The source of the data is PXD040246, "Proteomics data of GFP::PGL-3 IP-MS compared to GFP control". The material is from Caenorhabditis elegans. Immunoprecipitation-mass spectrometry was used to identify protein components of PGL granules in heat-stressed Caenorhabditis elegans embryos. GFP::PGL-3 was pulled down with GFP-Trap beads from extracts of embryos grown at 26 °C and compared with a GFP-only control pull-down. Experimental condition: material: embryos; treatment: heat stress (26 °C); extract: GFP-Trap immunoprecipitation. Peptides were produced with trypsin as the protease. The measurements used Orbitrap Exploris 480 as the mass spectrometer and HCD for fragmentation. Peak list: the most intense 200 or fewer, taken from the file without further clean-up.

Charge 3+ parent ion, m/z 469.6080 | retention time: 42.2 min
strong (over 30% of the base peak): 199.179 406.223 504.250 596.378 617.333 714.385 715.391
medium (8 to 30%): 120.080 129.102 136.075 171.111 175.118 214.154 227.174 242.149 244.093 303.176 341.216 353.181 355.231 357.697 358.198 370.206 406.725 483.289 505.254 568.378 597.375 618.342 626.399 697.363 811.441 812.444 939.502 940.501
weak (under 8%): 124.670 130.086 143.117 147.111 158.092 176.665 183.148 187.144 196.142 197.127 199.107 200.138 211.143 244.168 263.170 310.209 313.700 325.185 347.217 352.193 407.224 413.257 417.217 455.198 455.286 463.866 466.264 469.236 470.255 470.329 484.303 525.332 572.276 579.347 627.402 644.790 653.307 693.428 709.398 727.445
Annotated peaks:
* 175.118 = y1 +R
* 303.176 = y2 +Q
* 417.217 = y3 +N
* 504.250 = y4 +S
* 617.333 = y5 +L
* 714.385 = y6 +P
* 357.697 = y6++
* 811.441 = y7 +P
* 406.223 = y7++
* 939.502 = y9 +GA
* 227.174 = b2 +LL
* 355.231 = b3 +Q
* 525.332 = b5 +IG
* 596.378 = b6 +A
* 693.428 = b7 +P
* 158.092 = y1-NH3
* 697.363 = y6-NH3
* 579.347 = b6-NH3
* 199.179 = a2
* 568.378 = a6
* 143.117 = internal IG-CO
* 171.111 = internal IG
* 183.148 = internal PL-CO
* 211.143 = internal PL
* 214.154 = internal LQ-CO
* 242.149 = internal LQ
* 370.206 = internal QIGA
* 358.198 = y6++ M+1
* 406.725 = y7++ M+1
* 407.224 = y7++ M+2
* 505.254 = y4 M+1
* 618.342 = y5 M+1
* 715.391 = y6 M+1
* 812.444 = y7 M+1
* 940.501 = y9 M+1
Top candidate: LLQIGAPPLSNQR (confidence 0.99)
Modifications: none | Molecular formula: C62H107N19O18 | Precursor mass error: -1.4 ppm | Cleavages seen: 11 of 12 | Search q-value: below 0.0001 | Source protein: Ubiquitin carboxyl-terminal hydrolase 7 (math-33, Q7JKC3) | Observed mass: 1405.802 Da